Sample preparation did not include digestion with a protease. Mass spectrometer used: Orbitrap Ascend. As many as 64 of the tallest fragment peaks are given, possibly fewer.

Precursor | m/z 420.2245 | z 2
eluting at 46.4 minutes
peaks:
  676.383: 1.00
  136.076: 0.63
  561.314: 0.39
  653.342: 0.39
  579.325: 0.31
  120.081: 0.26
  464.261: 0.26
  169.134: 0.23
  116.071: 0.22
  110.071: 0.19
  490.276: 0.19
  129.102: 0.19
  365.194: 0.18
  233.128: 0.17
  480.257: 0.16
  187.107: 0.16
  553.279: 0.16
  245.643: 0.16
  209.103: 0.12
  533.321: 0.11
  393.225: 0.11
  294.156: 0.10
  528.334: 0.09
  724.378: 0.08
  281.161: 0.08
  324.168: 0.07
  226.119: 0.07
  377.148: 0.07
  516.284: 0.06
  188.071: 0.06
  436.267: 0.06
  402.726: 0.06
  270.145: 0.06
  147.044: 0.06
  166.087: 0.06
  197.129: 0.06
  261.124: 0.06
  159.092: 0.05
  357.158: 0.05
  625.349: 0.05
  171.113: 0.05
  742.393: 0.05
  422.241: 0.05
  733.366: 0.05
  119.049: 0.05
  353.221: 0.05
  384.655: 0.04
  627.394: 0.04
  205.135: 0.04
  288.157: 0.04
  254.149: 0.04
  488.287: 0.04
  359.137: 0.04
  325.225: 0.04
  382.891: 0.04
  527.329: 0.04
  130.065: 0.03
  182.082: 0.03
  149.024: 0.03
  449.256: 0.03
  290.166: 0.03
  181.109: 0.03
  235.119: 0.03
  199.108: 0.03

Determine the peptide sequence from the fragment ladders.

The uncharged mass of the precursor at m/z 420.2245 (2+) is 838.434 Da.

y series from the C-terminal end, starting value H2O + H+ (19.018):
y1 116.071: +97.053 = P
y2 187.107: +71.036 = A
y3 324.168: +137.061 = H
y 480.257: +156.089 = a mass that would fit R, or G + V
y 579.325: +99.068 = V
y 676.383: +97.058 = P
End of the y ladder to MH+: 163.06 = Y

b series (read from the N-terminus; start 1.007, a proton):
b2 261.124: +260.117 = a mass that would fit L/I + M(+15.99), or P + Y
b 516.284: +255.160 = a mass that would fit R + V
b 653.342: +137.058 = H
b 724.378: +71.036 = A
Subtracting water and the last b ion from MH+: 97.05 = P

Sequence with mass gaps: YPV[156.089]HAP.

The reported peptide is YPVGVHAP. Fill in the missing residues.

GV accounts for the 156.089 gap (calc. 156.090).
Peptide mass: 838.434 Da (calculated).

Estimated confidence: very high, 99%
Fragment annotation: 110.071 = imm. H; 116.071 = y1; 136.076 = imm. Y; 169.134 = internal PV-CO; 181.109 = internal HA-CO; 187.107 = y2; 197.129 = internal PV; 209.103 = internal HA; 233.128 = a2; 254.149 = internal PVG; 261.124 = b2; 290.166 = y6²⁺; 294.156 = internal GVH; 324.168 = y3; 353.221 = internal PVGV; 365.194 = internal GVHA; 393.225 = internal VGVH; 480.257 = y5; 488.287 = a5; 490.276 = internal PVGVH; 516.284 = b5; 561.314 = internal PVGVHA; 579.325 = y6; 625.349 = a6; 653.342 = b6; 676.383 = y7; 724.378 = b7